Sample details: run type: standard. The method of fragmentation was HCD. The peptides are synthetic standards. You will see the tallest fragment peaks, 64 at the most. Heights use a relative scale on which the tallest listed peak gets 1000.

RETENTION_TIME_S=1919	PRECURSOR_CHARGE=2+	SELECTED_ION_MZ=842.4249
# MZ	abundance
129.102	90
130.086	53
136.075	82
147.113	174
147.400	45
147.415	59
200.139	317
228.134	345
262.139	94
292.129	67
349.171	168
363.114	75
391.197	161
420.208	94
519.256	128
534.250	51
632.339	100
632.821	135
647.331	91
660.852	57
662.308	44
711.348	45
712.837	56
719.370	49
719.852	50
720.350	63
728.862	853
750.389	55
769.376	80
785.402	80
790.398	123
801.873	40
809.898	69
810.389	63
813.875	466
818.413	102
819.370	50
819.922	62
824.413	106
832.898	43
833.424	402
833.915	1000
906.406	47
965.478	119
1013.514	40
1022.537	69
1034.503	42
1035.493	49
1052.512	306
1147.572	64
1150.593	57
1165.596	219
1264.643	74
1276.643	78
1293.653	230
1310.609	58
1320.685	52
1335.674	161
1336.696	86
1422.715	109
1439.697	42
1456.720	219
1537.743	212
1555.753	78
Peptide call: NIYQLSFRQNASDK
How sure: 99%
Modified residues: none
Elemental formula: C73H114N22O24
Calculated monoisotopic mass: 1682.8376 Da
Error: -1.4 ppm
Explained intensity: 79%
Order not shown by the fragments: none
Ions assigned: 147.113: y1 | 262.139: y2 | 349.171: y3 | 420.208: y4 | 534.250: y5 | 662.308: y6 | 818.413: y7 | 965.478: y8 | 1052.512: y9 | 1165.596: y10 | 1293.653: y11 | 647.331: y11 2+ | 1456.720: y12 | 728.862: y12 2+ | 785.402: y13 2+ | 228.134: b2 | 391.197: b3 | 519.256: b4 | 632.339: b5 | 719.370: b6 | 1022.537: b8 | 1150.593: b9 | 1264.643: b10 | 632.821: b10 2+ | 1335.674: b11 | 1422.715: b12 | 1537.743: b13 | 769.376: b13 2+ | 129.102: y1-H2O | 130.086: y1-NH3 | 1034.503: y9-H2O | 1035.493: y9-NH3 | 1147.572: y10-H2O | 1439.697: y12-NH3 | 719.852: y12-H2O 2+ | 720.350: y12-NH3 2+ | 200.139: a2 | 833.424: precursor-H2O 2+ | 833.915: precursor-NH3 2+ | 292.129: int. YQ | 136.075: immonium Y